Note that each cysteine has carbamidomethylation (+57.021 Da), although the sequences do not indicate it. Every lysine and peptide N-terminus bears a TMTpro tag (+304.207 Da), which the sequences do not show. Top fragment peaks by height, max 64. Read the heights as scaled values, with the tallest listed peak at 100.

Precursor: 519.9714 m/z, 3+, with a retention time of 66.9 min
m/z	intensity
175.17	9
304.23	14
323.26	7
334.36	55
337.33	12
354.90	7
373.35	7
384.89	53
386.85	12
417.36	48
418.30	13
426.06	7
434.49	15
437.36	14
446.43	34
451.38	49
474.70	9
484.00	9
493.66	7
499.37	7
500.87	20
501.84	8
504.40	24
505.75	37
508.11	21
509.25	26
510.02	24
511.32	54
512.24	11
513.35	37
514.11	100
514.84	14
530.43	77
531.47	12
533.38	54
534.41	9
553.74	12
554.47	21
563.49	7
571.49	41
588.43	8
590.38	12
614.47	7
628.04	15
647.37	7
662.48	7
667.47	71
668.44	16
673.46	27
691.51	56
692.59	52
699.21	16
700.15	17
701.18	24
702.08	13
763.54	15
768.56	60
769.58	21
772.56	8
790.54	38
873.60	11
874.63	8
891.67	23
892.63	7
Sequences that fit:
1. IDGTVTHLLER - 0.99
Modified residues: only the fixed ones
Formula: C62[13C]7H117N17[15N]2O21
Theoretical neutral mass: 1556.8847 Da
Intensity explained: 62%
Bonds covered: 9 of 10
Observed mass: 1556.892 Da
Residues the ladder does not order: I1-D2
Marked peaks: [(175.17, "y1"), (304.23, "y2"), (334.36, "y5^2"), (384.89, "y6^2"), (386.85, "b5-H2O^2"), (417.36, "y3"), (434.49, "y7^2"), (437.36, "b6-H2O^2"), (446.43, "b6^2"), (504.40, "y9-H2O^2"), (513.35, "y9^2"), (514.11, "prec-H2O^3"), (514.84, "b7^2"), (530.43, "y4"), (531.47, "y4 M+1"), (533.38, "b2"), (534.41, "b2 M+1"), (590.38, "b3"), (628.04, "b9^2"), (667.47, "y5"), (668.44, "y5 M+1"), (673.46, "b4-H2O"), (691.51, "b4"), (768.56, "y6"), (769.58, "y6 M+1"), (772.56, "b5-H2O"), (790.54, "b5"), (873.60, "b6-H2O"), (874.63, "b6-H2O M+1"), (891.67, "b6"), (892.63, "b6 M+1")]

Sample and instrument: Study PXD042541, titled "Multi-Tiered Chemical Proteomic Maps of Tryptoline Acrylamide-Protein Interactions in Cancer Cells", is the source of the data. The sample material stems from Homo sapiens. Sample conditions: strain: Ramos; material: cells. Digested with trypsin. Method used for fragmentation: CID. The fragment scans are low resolution (about ±0.5 m/z).